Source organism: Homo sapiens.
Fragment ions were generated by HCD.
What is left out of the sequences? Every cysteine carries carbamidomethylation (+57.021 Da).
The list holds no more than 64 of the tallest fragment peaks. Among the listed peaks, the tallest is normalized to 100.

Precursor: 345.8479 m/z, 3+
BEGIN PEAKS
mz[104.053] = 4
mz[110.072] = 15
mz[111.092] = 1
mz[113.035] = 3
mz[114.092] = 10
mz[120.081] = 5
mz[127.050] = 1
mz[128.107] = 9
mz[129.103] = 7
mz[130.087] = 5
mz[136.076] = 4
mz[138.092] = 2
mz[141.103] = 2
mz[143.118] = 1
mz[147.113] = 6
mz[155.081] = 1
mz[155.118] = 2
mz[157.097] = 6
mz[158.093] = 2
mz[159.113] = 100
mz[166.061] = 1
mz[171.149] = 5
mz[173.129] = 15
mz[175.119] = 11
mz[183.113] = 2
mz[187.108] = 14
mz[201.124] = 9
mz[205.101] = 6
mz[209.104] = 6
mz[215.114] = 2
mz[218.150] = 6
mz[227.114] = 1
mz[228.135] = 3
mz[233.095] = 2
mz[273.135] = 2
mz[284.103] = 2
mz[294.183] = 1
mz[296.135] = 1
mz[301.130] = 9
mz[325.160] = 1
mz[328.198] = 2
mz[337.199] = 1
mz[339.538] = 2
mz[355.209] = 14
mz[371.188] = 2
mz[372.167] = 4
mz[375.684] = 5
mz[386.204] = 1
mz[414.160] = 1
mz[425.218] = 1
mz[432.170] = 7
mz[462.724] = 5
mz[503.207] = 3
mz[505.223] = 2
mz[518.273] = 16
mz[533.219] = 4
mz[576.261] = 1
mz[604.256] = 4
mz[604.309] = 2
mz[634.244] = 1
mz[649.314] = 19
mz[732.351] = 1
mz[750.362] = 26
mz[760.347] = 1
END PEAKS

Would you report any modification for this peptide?
None.

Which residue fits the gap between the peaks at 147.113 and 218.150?
Spacing 71.037 -> alanine (A), residue mass 71.037.

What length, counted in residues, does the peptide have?
The peptide is 9 residues long.

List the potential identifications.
{"SVVTMYHAK": 0.99}

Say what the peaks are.
mz,ion
147.113,y1+
218.150,y2+
355.209,y3+
649.314,y5+
325.160,y5++
750.362,y6+
375.684,y6++
425.218,y7++
187.108,b2+
129.103,y1-H2O+
130.087,y1-NH3+
201.124,y2-NH3+
337.199,y3-H2O+
732.351,y6-H2O+
159.113,a2+
205.101,internal TM-CO
209.104,internal HA
233.095,internal TM
273.135,internal YH-CO
301.130,internal YH
372.167,internal YHA
432.170,internal MYH
503.207,internal MYHA
533.219,internal TMYH
104.053,immonium M
110.072,immonium H
136.076,immonium Y

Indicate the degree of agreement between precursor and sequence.
Theory gives m/z 345.8479; the error is then 0.0 ppm.

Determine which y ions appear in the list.
y1, y2, y3, y5, y6 and y7.

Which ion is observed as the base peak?
Ion: a2+. m/z: 159.113. Corresponds to the first 2 residues (SV), charge 1+, minus CO.

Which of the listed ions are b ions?
b2.